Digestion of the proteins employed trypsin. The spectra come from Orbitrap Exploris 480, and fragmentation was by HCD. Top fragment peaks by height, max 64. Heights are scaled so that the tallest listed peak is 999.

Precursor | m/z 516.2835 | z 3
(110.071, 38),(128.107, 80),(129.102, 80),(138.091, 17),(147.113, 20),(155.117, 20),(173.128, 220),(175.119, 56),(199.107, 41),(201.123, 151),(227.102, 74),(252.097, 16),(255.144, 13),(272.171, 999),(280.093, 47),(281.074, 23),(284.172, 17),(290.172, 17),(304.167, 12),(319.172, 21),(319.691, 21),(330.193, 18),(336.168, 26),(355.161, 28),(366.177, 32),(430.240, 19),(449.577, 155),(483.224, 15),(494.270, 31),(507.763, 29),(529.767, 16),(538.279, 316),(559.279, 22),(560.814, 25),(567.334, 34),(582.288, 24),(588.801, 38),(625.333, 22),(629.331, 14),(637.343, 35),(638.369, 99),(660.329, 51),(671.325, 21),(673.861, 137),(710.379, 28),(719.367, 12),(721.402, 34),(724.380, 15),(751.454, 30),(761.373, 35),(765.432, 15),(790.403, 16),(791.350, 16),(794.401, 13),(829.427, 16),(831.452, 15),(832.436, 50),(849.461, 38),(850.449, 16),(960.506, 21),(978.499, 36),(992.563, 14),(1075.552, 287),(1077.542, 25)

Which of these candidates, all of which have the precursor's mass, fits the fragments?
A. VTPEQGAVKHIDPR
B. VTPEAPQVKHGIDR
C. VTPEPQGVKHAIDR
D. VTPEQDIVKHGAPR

A. Count the b and y ions that match: 11 for A, 6 for B, 6 for C and 8 for D.

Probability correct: 99%
Peak assignments: y(1) at 175.12, y(2) at 272.17, y(5) at 637.34, y(5)++ at 319.17, y(6) at 765.43, y(9) at 992.56, y(10)++ at 560.81, y(11)++ at 625.33, y(12)++ at 673.86, y(12)+++ at 449.58, y(13)++ at 724.38, b(2) at 201.12, y(2)-NH3 at 255.14, b(12)-H2O++ at 629.33, a(2) at 173.13, internal TP at 199.11, internal PE at 227.10, internal PEQ at 355.16, internal HID at 366.18, internal KHID at 494.27, internal PEQGAV at 582.29, imm. H at 110.07
Likely co-fragmented peptide: VGRNPM[+15.9949]ITTEAPSR, 3+, precursor 515.60. Ions: y(4) at 430.24, y(5) at 559.28, y(6) at 660.33, b(6) at 671.33, y(7) at 761.37